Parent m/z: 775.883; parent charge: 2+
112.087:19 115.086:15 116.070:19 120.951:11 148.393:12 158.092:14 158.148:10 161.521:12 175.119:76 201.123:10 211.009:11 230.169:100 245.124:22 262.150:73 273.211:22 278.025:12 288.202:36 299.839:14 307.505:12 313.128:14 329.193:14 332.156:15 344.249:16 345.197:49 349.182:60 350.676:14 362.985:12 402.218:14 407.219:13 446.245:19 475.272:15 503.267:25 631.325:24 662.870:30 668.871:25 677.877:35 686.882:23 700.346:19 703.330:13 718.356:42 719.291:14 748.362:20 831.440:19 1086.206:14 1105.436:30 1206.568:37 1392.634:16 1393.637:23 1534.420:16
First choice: (tmt)-DGTQSLAANDSSR 99%
Modified residues: a TMT 6/10/11-plex tag on the N-terminus
Elemental formula: C58[13C]4H104N19[15N]O26
Calculated mass: 1549.7535 Da
Matched intensity: 54%
Backbone bonds with an ion: 9 of 12
Taxon: Homo sapiens
Order not fixed by the main ion series: A7-D10
Labelled peaks: [(112.09, "immonium R-NH3"), (158.09, "y1-NH3"), (175.12, "y1"), (201.12, "int(SL)"), (230.17, "intact tag"), (245.12, "y2-NH3"), (262.15, "y2"), (332.16, "y3-NH3"), (345.20, "b1"), (349.18, "y3"), (402.22, "b2"), (475.27, "a3"), (503.27, "b3"), (631.33, "b4"), (700.35, "b5-H2O"), (718.36, "b5"), (831.44, "b6"), (1206.57, "y12")]

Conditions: The sample was prepared from Homo sapiens. Experimental condition: strain: MIA PaCa-2; material: cells. Digest: trypsin. The data come from Q Exactive.